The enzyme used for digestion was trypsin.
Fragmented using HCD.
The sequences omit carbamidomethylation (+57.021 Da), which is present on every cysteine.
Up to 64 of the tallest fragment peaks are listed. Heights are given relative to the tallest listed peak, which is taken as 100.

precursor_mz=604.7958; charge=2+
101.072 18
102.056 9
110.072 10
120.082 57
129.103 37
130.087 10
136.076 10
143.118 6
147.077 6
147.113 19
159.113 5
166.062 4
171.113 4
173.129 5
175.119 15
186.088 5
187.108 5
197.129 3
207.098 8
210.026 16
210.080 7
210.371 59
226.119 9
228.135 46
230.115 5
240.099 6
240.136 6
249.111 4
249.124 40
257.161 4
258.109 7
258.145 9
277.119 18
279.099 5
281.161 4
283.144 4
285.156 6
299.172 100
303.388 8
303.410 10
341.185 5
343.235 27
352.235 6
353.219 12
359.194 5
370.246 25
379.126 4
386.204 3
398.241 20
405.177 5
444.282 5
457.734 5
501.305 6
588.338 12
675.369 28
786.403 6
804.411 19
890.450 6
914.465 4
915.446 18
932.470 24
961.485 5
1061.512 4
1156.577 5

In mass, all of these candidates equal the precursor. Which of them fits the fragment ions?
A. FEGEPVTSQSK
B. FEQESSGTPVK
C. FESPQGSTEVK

(B)
Totals of matched b and y ions: 4 for A, 11 for B and 4 for C.

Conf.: very strong, 99%
Explained peaks: 101.072 (Q immonium), 102.056 (E immonium), 120.082 (F immonium), 129.103 (y_1-H2O), 130.087 (y_1-NH3), 147.113 (y_1), 249.124 (a_2), 277.119 (b_2), 343.235 (y_3), 405.177 (b_3), 444.282 (y_4), 457.734 (y_9-H2O++), 501.305 (y_5), 588.338 (y_6), 675.369 (y_7), 786.403 (y_8-H2O), 804.411 (y_8), 914.465 (y_9-H2O), 915.446 (y_9-NH3), 932.470 (y_9), 1061.512 (y_10)